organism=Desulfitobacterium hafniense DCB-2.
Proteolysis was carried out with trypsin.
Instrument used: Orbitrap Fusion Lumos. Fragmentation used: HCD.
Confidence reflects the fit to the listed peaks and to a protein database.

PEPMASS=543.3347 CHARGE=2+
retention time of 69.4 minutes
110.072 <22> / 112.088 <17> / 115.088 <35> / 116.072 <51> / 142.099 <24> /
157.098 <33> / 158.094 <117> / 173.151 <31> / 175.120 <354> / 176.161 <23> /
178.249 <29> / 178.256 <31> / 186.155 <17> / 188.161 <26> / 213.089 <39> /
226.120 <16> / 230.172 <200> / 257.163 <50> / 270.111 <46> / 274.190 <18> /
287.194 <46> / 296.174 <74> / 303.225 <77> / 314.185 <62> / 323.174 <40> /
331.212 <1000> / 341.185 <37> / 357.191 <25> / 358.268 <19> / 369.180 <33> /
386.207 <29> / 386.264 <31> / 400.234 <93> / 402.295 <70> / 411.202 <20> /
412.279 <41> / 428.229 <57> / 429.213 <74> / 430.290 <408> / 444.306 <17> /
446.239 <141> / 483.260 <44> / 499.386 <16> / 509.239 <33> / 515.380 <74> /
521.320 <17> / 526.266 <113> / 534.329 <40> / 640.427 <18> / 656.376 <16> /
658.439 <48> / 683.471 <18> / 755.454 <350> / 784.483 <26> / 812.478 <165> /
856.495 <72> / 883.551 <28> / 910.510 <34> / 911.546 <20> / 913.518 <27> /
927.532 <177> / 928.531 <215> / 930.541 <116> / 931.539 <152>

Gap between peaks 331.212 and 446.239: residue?
Difference 115.027, in line with asparagine (N) with deamidation (residue mass 115.027).

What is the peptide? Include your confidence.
{"[TMT6plex]-TVLPN[Deamidated]GVR": "very strong, 99%"}

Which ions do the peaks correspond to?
{"331.21": "y3", "430.29": "b2", "175.12": "y1", "755.45": "b5", "230.17": "intact tag", "812.48": "b6", "446.24": "y4", "158.09": "y1-17", "526.27": "y5-17", "303.23": "a1", "429.21": "y4-17", "515.38": "a3", "402.30": "a2", "314.19": "y3-17", "428.23": "y4-18", "257.16": "y2-17", "270.11": "int PN[Deamidated]G", "412.28": "b2-18", "534.33": "prec-18(2+)", "213.09": "int PN[Deamidated]", "369.18": "int PN[Deamidated]GV", "157.10": "int GV", "883.55": "a7", "784.48": "a6", "911.55": "b7", "640.43": "b4", "274.19": "y2", "112.09": "imm(R-17)", "656.38": "y6"}

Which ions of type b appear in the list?
b2, b4, b5, b6 and b7.

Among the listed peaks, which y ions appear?
y1, y2, y3, y4 and y6.